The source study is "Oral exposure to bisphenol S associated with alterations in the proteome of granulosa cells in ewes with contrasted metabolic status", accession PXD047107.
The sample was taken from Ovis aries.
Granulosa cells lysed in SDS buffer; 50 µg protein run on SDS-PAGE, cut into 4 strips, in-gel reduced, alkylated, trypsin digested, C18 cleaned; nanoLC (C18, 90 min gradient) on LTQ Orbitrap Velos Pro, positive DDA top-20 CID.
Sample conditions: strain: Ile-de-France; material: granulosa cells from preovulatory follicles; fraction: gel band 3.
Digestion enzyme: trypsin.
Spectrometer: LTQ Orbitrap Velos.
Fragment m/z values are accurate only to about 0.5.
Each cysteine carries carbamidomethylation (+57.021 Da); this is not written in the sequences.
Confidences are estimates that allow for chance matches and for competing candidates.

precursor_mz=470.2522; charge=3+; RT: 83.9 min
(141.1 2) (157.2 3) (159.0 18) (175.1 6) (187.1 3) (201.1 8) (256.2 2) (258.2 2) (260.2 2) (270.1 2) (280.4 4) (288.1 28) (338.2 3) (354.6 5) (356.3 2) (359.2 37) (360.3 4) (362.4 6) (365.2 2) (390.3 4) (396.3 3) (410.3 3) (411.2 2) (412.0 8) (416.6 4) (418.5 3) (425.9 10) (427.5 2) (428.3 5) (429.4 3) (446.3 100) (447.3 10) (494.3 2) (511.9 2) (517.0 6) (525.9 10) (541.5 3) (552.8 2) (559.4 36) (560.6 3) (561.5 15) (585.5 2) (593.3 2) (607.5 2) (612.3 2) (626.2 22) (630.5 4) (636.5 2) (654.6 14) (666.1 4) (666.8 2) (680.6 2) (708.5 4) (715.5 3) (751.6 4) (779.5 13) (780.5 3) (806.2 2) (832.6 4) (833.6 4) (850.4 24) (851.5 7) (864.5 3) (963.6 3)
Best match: MRSALCKHHLR
Estimated probability: 95%
Not ruled out: none found
PTMs: only the fixed ones | Chemical formula: C58H101N23O14S2 | Error: +0.6 ppm | Matched intensity: 48% | Protein match: Uncharacterized protein (MGMT, A0AC11CU84) | Location: 1-11 | Species: Ovis aries | Measured neutral mass: 1407.735 Da | Stretches of unproven order: M1-A4, C6-L10
Fragment annotation: 175.1 (y1), 260.2 (a2), 288.1 (b2 or y2), 425.9 (y6^2+), 446.3 (b4), 447.3 (b4 iso1), 559.4 (b5), 560.6 (b5 iso1), 561.5 (y9^2+ or b9^2+), 850.4 (y6), 851.5 (y6 iso1), 963.6 (y7)